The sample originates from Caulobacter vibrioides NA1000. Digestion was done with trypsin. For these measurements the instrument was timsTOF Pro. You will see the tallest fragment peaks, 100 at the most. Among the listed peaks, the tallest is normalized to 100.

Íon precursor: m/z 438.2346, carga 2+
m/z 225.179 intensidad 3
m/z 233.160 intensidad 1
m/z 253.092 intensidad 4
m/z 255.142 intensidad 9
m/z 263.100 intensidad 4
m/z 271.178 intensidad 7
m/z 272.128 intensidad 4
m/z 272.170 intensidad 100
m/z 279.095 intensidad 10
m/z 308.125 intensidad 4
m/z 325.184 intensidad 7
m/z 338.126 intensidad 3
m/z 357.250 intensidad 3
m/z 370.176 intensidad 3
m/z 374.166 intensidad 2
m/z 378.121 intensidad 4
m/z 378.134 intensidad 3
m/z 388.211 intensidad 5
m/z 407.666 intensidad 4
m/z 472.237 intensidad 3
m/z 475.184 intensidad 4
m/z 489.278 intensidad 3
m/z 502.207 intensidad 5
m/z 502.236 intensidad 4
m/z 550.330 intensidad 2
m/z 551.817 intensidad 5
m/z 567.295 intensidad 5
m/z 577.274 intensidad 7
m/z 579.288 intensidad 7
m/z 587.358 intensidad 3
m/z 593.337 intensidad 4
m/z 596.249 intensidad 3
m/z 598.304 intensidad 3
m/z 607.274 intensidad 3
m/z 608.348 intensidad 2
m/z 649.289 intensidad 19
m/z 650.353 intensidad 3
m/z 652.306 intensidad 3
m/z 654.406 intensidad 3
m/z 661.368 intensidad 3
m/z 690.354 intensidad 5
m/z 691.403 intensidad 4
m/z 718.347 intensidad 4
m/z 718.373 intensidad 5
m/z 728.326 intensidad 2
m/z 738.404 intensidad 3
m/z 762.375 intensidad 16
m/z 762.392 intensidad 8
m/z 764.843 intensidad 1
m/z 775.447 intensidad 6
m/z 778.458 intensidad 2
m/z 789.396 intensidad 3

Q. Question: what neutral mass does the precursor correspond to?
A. 874.455 Da, which is the difference m/z − 1.00728 multiplied by 2.

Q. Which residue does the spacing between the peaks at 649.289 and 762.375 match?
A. Observed 113.086, residue mass 113.084, matched to leucine or isoleucine (L/I).

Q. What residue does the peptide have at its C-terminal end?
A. The residue is arginine (R).

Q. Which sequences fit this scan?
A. LIFDDPR [0.95]

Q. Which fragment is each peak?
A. y2-NH3 (255.142), y2 (272.170), y3-NH3 (370.176), int FDDP (475.184), b4 (489.278), y5 (649.289), y6 (762.375)